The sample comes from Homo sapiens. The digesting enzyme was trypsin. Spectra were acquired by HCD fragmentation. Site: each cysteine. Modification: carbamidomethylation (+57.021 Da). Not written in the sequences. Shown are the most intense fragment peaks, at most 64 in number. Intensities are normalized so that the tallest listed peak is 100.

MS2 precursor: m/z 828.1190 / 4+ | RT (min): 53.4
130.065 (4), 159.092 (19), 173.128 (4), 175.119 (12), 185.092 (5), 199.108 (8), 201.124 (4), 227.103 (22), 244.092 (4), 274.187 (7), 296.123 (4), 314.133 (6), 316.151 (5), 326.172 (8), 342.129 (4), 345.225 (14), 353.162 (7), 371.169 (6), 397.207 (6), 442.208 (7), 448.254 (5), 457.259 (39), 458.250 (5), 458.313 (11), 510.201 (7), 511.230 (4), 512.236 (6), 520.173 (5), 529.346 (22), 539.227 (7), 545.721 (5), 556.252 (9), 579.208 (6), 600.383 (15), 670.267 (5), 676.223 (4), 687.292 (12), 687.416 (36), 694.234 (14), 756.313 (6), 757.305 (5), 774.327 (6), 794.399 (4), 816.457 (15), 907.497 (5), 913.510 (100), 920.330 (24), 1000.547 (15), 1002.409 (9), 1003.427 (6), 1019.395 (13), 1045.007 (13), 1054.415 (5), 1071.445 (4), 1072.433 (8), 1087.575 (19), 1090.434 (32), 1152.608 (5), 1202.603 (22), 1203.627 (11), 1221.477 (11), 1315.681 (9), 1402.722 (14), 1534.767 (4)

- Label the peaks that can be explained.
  {"913.510": "y9", "457.259": "y9²⁺", "687.416": "y7", "1090.434": "b11", "920.330": "b9", "529.346": "y5", "1202.603": "y12", "227.103": "int(PE)", "1087.575": "y11", "159.092": "immonium W", "600.383": "y6", "1000.547": "y10", "816.457": "y8", "345.225": "y3", "694.234": "b7", "1402.722": "y14", "1045.007": "y20²⁺", "1019.395": "b10", "175.119": "y1", "687.292": "int(PSWANM)", "1221.477": "b12", "458.313": "y4", "556.252": "int(PSWAN)", "1315.681": "y13", "199.108": "int(PE-CO)", "326.172": "int(PEV)", "1072.433": "b11-H2O", "442.208": "int(PSWA)", "353.162": "int(PSW-H2O)", "274.187": "y2", "314.133": "int(SPE)", "579.208": "b6", "397.207": "int(PEVA)", "371.169": "int(PSW)", "448.254": "y9-H2O²⁺", "185.092": "int(PS)", "316.151": "int(SLD)", "676.223": "b7-H2O", "173.128": "int(SL-CO)", "342.129": "int(DPE)", "244.092": "b3-H2O", "201.124": "int(SL)", "296.123": "int(SPE-H2O)"}

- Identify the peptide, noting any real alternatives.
  SSSEGMDPEVAMPSWANMSLDSSPESAALAVR, almost certain

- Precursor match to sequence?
  Error in ppm: -5.0 (calculated m/z 828.1232).

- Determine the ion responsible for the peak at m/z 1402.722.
  The peak at m/z 1402.722 comes from y14, that is, the last 14 residues (SLDSSPESAALAVR), charge 1+.